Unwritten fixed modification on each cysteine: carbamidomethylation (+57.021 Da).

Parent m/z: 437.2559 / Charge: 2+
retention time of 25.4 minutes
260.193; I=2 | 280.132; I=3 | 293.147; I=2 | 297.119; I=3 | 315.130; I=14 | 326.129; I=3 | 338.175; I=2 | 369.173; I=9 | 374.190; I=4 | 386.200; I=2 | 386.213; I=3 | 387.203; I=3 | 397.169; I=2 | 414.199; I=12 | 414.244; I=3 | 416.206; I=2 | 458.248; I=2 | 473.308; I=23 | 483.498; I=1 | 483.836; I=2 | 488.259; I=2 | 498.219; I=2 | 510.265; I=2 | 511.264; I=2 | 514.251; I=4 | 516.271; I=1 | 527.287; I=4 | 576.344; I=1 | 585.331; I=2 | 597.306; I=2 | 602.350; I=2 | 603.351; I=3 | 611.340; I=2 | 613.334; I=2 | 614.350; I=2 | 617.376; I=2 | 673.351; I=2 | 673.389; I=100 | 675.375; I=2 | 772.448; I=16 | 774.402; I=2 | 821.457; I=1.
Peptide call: TVAENVLK (prob. 99%)
PTMs: none
Measured neutral mass: 872.497 Da
Order not shown by the fragments: N5-V6, L7-K8
Ions assigned: 260.19 [y2+], 297.12 [int AEN-H2O], 315.13 [int AEN], 414.20 [int VAEN], 473.31 [y4+], 498.22 [b5-NH3+], 585.33 [y5-NH3+], 602.35 [y5+], 673.39 [y6+], 772.45 [y7+]

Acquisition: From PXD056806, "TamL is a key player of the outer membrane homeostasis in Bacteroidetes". Species sampled: Flavobacterium johnsoniae. The sample: medium: CYE medium. Digestion enzyme: trypsin. Data acquired on timsTOF Pro.